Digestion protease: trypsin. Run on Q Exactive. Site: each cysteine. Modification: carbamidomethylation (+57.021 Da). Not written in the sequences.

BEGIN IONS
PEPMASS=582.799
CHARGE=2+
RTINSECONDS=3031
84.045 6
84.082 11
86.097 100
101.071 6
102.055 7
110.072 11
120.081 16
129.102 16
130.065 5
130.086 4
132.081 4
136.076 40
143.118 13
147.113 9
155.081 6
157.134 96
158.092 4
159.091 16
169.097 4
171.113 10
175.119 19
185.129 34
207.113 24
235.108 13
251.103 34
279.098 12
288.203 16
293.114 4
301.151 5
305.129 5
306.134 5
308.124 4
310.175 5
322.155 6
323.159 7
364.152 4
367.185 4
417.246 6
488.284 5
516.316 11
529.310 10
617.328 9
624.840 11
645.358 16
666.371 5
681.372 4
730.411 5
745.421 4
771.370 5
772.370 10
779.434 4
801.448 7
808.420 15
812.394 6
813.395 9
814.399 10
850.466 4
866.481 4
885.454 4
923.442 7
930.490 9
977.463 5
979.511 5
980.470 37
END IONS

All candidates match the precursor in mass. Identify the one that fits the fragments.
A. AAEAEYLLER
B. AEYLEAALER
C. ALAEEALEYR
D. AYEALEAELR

(D)
Totals of matched b and y ions: 2 for A, 5 for B, 3 for C and 10 for D.

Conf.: near certain, 99%
Fragment assignments:
  84.045 imm. E-H2O
  86.097 imm. L/I
  102.055 imm. E
  136.076 imm. Y
  158.092 y1-NH3
  175.119 y1
  207.113 a2
  235.108 b2
  288.203 y2
  364.152 b3
  417.246 y3
  488.284 y4
  617.328 y5
  730.411 y6
  801.448 y7
  930.490 y8